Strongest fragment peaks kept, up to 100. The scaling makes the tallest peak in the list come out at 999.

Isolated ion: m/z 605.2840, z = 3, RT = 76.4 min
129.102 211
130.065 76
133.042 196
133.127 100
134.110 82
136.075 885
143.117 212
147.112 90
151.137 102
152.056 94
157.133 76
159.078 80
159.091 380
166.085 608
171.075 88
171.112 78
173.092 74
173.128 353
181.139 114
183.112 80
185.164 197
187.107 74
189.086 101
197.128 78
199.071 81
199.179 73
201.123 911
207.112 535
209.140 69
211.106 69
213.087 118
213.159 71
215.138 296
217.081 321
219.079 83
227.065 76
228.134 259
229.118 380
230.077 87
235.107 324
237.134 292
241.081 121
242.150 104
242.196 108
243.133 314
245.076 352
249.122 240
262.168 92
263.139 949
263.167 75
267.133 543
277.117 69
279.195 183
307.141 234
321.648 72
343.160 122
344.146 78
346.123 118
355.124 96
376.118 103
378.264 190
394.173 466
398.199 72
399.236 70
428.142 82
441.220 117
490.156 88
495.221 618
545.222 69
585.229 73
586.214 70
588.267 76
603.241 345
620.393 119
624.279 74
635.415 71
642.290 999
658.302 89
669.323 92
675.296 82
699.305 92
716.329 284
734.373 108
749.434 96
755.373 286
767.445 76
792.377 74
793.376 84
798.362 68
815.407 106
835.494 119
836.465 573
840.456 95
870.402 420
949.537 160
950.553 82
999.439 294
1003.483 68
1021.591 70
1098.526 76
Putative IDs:
1. LNDMELVEDIFTSC[Carbamidomethyl]K | near certain
Mods: carbamidomethylation on C14
Chemical formula: C77H124N18O28S2
Calculated monoisotopic mass: 1812.8274 Da
Mass error: +1.5 ppm
From protein: 26S proteasome non-ATPase regulatory subunit 2 (PSMD2, Q13200)
Residues: 272-286
Species: Homo sapiens
Order not shown by the fragments: L1-N2, M4-E5
Assignments: 147.112 -> y1, 307.141 -> y2, 394.173 -> y3, 495.221 -> y4, 642.290 -> y5, 321.648 -> y5 2+, 755.373 -> y6, 870.402 -> y7, 999.439 -> y8, 1098.526 -> y9, 228.134 -> b2, 343.160 -> b3, 603.241 -> b5, 716.329 -> b6, 815.407 -> b7, 129.102 -> y1-H2O, 624.279 -> y5-H2O, 211.106 -> b2-NH3, 585.229 -> b5-H2O, 586.214 -> b5-NH3, 699.305 -> b6-NH3, 798.362 -> b7-NH3, 344.146 -> internal-VED, 376.118 -> internal-DME, 490.156 -> internal-NDME, 133.042 -> C(cam) immonium

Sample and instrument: The sample originates from Homo sapiens. The spectra were recorded with HCD fragmentation.